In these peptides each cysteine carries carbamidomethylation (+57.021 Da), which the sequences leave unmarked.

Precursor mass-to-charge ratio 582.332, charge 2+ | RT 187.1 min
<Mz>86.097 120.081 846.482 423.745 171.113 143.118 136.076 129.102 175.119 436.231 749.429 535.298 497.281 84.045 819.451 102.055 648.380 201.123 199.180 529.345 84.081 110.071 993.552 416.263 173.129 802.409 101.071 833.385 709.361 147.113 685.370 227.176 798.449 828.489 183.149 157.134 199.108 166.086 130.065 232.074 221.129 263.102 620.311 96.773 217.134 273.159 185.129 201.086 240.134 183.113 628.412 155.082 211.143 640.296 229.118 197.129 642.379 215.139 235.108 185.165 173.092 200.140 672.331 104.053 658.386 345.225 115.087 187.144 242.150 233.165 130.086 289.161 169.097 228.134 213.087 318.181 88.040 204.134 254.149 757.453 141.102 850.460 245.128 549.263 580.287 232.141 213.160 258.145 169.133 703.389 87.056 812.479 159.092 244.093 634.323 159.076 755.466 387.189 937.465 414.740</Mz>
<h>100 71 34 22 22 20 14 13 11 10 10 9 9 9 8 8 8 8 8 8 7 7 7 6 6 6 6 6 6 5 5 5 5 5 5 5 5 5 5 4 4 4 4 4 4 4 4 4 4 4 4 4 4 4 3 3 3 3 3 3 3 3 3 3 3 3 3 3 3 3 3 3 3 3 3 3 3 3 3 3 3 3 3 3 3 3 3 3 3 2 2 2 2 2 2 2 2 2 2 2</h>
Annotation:
y(1) +R	175.119
y(2) +G	232.141
y(3) +G	289.161
y(4) +F	436.231
y(5) +V	535.298
y(6) +L	648.380
y(7) +T	749.429
y(8) +P	846.482
y(8)^2	423.745
y(9) +F	993.552
y(9)^2	497.281
b(2) +AV	171.113
b(3) +F	318.181
y(8)-H2O^2	414.740
a(2)	143.118
internal-LV-CO	185.165
internal-TL-CO	187.144
internal-TL-H2O	197.129
internal-PT	199.108
internal-LV	213.160
internal-TL	215.139
internal-FP-CO	217.134
internal-FP	245.128
imm L/I	86.097
imm F	120.081
Best hit: AVFPTLVFGGR (0.99)
Chemical formula: C56H86N14O13
Monoisotopic mass: 1162.6499 Da
Share of listed intensity explained: 53%
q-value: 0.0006

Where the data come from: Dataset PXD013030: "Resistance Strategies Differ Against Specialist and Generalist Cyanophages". Conditions of this sample: organism: Synechococcus; treatment: cyanophage infection. The proteins were cleaved with trypsin. Fragmentation was carried out by HCD, with Q Exactive as the instrument.